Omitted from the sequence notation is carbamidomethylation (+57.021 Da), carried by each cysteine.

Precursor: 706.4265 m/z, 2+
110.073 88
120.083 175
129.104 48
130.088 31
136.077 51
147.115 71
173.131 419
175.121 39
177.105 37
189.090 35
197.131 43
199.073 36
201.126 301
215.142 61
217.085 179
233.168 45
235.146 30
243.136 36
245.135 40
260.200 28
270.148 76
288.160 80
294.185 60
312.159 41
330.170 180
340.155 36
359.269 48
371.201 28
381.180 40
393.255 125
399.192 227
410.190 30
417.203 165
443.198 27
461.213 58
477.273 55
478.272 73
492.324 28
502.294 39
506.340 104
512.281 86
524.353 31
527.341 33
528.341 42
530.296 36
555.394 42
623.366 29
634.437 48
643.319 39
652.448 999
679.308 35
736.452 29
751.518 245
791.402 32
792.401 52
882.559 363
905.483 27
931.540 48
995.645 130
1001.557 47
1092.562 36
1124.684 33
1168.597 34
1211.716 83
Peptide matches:
1) SISEIMVPPVVIK | high, 99%
Modified residues: none
Monoisotopic mass: 1410.8156 Da
Intensity explained: 77%
Bonds covered: 10 of 12
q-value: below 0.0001
Measured neutral mass: 1410.838 Da
Order not fixed by the main ion series: S1-I2, P9-V10
Ion assignments: 129.104 [y1-H2O], 130.088 [y1-NH3], 147.115 [y1], 173.131 [a2], 189.090 [internal SE-CO], 197.131 [internal VP], 199.073 [internal SE-H2O], 201.126 [b2], 215.142 [internal EI-CO], 217.085 [internal SE], 243.136 [internal EI], 245.135 [internal IM], 260.200 [y2], 270.148 [b3-H2O], 288.160 [b3], 294.185 [internal VPP], 312.159 [internal ISE-H2O], 330.170 [internal ISE], 359.269 [y3], 393.255 [internal VPPV], 399.192 [b4-H2O], 417.203 [b4], 461.213 [internal SEIM], 506.340 [internal PPVVI], 512.281 [b5-H2O], 555.394 [y5], 643.319 [b6-H2O], 652.448 [y6], 751.518 [y7], 882.559 [y8], 995.645 [y9], 1124.684 [y10], 1211.716 [y11]

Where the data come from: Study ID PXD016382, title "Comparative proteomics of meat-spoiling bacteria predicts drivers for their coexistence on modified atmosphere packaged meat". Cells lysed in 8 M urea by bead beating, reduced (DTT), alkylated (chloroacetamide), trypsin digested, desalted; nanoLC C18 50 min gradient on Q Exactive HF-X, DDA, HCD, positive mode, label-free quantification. The sample: material: bacterial cells; medium: meat simulation medium; time: exponential growth phase. The protease used was trypsin. Acquired on Q Exactive HF-X with HCD.